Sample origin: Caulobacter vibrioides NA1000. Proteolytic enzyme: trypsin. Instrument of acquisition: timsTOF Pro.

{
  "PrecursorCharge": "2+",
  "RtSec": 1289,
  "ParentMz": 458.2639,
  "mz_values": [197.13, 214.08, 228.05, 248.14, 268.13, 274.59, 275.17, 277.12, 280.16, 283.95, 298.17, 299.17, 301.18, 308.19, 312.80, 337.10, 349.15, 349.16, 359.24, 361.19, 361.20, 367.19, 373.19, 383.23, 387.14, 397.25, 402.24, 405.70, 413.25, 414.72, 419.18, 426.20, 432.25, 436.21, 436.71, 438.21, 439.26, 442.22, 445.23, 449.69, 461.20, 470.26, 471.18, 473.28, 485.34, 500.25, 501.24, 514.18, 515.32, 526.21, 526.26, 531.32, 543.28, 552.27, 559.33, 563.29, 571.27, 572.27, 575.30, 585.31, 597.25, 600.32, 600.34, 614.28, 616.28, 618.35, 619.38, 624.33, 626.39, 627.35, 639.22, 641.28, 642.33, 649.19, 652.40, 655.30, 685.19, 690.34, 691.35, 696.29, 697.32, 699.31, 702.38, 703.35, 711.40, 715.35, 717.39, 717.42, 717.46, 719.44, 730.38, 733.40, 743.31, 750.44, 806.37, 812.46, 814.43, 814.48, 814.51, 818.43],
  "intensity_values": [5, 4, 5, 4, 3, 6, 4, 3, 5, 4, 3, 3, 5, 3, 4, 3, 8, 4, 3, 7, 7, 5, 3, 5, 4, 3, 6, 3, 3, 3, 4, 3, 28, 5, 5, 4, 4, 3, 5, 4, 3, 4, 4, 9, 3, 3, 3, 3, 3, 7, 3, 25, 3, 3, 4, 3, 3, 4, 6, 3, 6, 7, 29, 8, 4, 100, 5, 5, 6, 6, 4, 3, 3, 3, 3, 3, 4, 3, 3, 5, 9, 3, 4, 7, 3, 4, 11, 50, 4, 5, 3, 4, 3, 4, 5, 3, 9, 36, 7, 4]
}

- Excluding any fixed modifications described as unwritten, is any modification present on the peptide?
  Modifications to report: none.

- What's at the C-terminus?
  Arginine (R)

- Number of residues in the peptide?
  Residues: 9.

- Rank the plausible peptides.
    TPVSVSAVR	99%

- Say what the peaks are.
  197.13 [int(PV)] | 280.16 [b3-H2O] | 298.17 [b3] | 383.23 [int(PVSV)] | 432.25 [y4] | 470.26 [int(PVSVS)] | 531.32 [y5] | 600.34 [y6-H2O] | 618.35 [y6] | 624.33 [b7-H2O] | 717.42 [y7] | 814.48 [y8]

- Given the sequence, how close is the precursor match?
  From the calculated m/z, 458.2665, an error of -5.8 ppm follows.